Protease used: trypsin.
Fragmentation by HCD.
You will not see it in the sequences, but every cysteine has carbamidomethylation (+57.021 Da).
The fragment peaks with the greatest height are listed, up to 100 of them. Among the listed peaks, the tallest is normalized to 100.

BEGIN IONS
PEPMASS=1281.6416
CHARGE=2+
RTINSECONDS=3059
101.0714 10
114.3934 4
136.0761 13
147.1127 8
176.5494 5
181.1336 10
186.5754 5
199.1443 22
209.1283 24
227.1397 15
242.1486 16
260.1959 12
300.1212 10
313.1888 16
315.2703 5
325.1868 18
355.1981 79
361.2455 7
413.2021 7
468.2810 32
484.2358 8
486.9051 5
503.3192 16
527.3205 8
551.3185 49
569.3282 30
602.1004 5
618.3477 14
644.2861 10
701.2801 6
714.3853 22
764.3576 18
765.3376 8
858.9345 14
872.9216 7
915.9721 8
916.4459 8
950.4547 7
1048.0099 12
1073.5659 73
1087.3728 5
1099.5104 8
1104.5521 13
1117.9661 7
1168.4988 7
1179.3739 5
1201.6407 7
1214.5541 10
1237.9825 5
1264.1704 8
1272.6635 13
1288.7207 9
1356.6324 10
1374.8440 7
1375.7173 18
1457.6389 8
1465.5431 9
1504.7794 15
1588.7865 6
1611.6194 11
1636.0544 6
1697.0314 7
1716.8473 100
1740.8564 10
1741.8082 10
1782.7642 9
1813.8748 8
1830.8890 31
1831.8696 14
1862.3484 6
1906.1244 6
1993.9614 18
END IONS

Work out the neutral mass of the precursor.
It comes to 2561.269 Da, via (m/z − 1.00728) × 2.

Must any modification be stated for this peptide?
Yes. To report: acetylation on the N-terminus.

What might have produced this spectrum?
[+42.0106]-AIQLTYNPDESSKPNMIDAATLK
Estimated confidence: 99%
Other candidates: none found

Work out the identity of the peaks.
147.11 is y1 | 260.20 is y2 | 361.25 is y3 | 503.32 is y5 | 618.35 is y6 | 1073.57 is y10 | 1201.64 is y11 | 1375.72 is y13 | 1504.78 is y14 | 1716.85 is y16 | 858.93 is y16^2 | 1830.89 is y17 | 1993.96 is y18 | 1048.01 is y19^2 | 1104.55 is y20^2 | 227.14 is b2 | 355.20 is b3 | 468.28 is b4 | 569.33 is b5 | 1831.87 is b16 | 916.45 is b16^2 | 209.13 is b2-18 | 551.32 is b5-18 | 714.39 is b6-18 | 1813.87 is b16-18 | 199.14 is a2 | 242.15 is int. IQ | 313.19 is int. SKP | 644.29 is int. PDESSK | 101.07 is immonium Q | 136.08 is immonium Y